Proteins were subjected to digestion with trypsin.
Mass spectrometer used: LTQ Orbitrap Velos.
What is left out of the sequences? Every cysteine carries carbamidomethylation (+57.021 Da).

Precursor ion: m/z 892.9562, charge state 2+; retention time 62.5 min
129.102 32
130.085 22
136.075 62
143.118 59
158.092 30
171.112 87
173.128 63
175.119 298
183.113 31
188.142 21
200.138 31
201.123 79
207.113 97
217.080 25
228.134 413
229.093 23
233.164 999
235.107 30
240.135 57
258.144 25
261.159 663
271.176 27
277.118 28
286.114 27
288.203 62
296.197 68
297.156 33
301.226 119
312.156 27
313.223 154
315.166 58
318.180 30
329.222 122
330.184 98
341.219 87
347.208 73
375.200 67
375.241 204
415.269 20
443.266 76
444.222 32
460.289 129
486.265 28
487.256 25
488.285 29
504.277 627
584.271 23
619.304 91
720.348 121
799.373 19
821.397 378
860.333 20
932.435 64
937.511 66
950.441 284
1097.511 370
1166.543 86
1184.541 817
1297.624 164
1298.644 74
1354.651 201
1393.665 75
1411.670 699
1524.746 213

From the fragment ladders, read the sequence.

Neutral precursor mass: 1783.898 Da, from m/z 892.9562 at charge 2+.

y-ion series, C-terminus onward, starting at 19.018 (water plus a proton):
y1 175.119: +156.101 = R
y2 288.203: +113.084 = L/I
y4 504.277: +216.074 = maybe D + T, or E + S; order not shown
y5 619.304: +115.027 = D
y6 720.348: +101.044 = T
y7 821.397: +101.049 = T
y8 950.441: +129.044 = E
y9 1097.511: +147.070 = F
y10 1184.541: +87.030 = S
y11 1297.624: +113.083 = L/I
y12 1354.651: +57.027 = G
y13 1411.670: +57.019 = G
y14 1524.746: +113.076 = L/I
Delta mass, final y ion to intact peptide (MH+): 260.16 = maybe F + L/I; order not shown

b ladder as read from the N-terminus, with a proton (1.007) as the base:
b2 261.159: +260.152 = maybe F + L/I; order not shown
b? 488.285: +227.126 = maybe A + R, or L/I + N, or Q + V; order not shown

These steps get as far as [260.152 Da]LGGLSFETTD[216.074 Da]LR, leaving the gaps open. L = Leu or Ile.

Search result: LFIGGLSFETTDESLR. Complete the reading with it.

LF accounts for the 260.152 gap (calc. 260.152).
ES accounts for the 216.074 gap (calc. 216.075).
Calculated mass 1783.899 Da; observed 1783.898 Da.

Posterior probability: 0.99
Annotation:
y1	175.119
y2	288.203
y4	504.277
y5	619.304
y6	720.348
y7	821.397
y8	950.441
y9	1097.511
y10	1184.541
y11	1297.624
y12	1354.651
y13	1411.670
y14	1524.746
b2	261.159
b5	488.285
y1-NH3	158.092
y2-NH3	271.176
y4-H2O	486.265
y8-H2O	932.435
y13-H2O	1393.665
a2	233.164
a5	460.289
internal IG-CO	143.118
internal IG	171.112
internal LS-CO	173.128
internal LS-H2O	183.113
internal LS	201.123
internal SF-CO	207.113
internal TD	217.080
internal IGG	228.134
internal SF	235.107
internal GLS-H2O	240.135
internal GLS	258.144
internal FE	277.118
internal GGLS	315.166
internal FIG	318.180
internal IGGL	341.219
internal FIGG	375.200